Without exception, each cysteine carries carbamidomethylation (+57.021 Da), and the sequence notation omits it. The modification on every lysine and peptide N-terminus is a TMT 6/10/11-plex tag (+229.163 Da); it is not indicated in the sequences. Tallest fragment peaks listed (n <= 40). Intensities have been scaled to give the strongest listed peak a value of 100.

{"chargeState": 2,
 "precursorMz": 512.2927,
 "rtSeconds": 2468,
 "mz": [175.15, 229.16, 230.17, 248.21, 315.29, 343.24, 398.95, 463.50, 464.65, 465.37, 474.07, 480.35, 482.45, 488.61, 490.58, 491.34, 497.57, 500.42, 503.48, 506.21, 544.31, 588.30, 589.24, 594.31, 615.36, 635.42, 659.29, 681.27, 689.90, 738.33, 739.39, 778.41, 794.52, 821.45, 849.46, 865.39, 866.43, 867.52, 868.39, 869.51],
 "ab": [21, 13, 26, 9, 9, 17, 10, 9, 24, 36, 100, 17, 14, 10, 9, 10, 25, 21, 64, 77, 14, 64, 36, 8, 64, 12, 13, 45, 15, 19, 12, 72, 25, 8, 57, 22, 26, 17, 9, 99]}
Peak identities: b5 = 778.41 | b4 = 615.36 | precursor-H2O^2 = 503.48 | b6 = 849.46 | y6 = 681.27 | y1 = 175.15 | b1 = 343.24 | y4 = 480.35 | b3 = 544.31 | y2-NH3 = 229.16 | a1 = 315.29 | y5 = 594.31 | a6 = 821.45
Candidate: LSNAYAR
Estimated probability: 99%
Modified residues: only the fixed ones
Formula: C42[13C]4H75N12[15N]O13
Theoretical neutral mass: 1022.5712 Da

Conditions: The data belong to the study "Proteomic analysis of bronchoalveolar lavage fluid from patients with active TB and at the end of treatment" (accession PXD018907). Taxon: Homo sapiens. Experimental condition: material: bronchoalveolar lavage fluid supernatant; mixed groups: active TB pretreatment and end of treatment in one TMT set; extract: albumin and IgG depleted, C18 StageTip fractionated peptides; fraction: fraction 4. Protease used: trypsin. The spectra come from Orbitrap Fusion Lumos, and fragmentation was by CID. Expect fragment mass errors of up to 0.5 m/z.